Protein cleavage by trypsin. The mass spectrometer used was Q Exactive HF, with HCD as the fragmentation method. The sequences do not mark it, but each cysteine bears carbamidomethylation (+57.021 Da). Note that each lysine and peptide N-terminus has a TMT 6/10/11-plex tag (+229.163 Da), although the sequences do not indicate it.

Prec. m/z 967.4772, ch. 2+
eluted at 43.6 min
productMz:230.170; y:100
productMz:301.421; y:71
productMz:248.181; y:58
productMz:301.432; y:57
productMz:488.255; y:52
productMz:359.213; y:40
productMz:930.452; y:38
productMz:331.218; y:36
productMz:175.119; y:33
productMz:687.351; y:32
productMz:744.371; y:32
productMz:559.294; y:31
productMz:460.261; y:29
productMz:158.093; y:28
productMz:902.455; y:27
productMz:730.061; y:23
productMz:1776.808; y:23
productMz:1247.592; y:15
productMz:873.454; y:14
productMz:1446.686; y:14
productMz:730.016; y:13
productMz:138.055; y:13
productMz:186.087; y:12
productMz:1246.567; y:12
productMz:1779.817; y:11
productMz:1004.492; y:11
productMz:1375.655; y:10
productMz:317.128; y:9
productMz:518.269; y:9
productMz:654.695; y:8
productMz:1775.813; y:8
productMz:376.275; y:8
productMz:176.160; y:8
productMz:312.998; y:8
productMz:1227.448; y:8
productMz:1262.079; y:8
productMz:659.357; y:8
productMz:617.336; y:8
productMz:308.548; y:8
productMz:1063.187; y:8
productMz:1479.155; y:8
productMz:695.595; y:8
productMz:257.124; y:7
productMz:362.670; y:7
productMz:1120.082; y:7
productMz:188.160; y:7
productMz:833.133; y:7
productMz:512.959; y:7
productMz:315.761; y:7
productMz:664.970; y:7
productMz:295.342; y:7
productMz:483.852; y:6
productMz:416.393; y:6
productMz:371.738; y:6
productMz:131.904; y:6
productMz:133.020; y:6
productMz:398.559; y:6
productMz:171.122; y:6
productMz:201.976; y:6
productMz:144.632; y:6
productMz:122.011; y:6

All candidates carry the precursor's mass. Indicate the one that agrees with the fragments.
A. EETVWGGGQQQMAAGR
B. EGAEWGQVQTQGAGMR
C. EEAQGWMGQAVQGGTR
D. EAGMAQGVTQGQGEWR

Answer: C, EEAQGWMGQAVQGGTR. Matching the b and y ions to the spectrum gives 5 for A, 2 for B, 15 for C and 2 for D.

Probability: 0.99
Matched peaks: 158.093 -> y1-NH3+ | 175.119 -> y1+ | 186.087 -> int QG | 230.170 -> intact tag | 257.124 -> int AQG | 317.128 -> int MGQ | 331.218 -> a1+ | 359.213 -> b1+ | 460.261 -> a2+ | 488.255 -> b2+ | 518.269 -> y5+ | 559.294 -> b3+ | 617.336 -> y6+ | 659.357 -> a4+ | 687.351 -> b4+ | 744.371 -> b5+ | 873.454 -> y9+ | 902.455 -> a6+ | 930.452 -> b6+ | 1004.492 -> y10+ | 1246.567 -> b9+ | 1247.592 -> y12+ | 1375.655 -> y13+ | 1446.686 -> y14+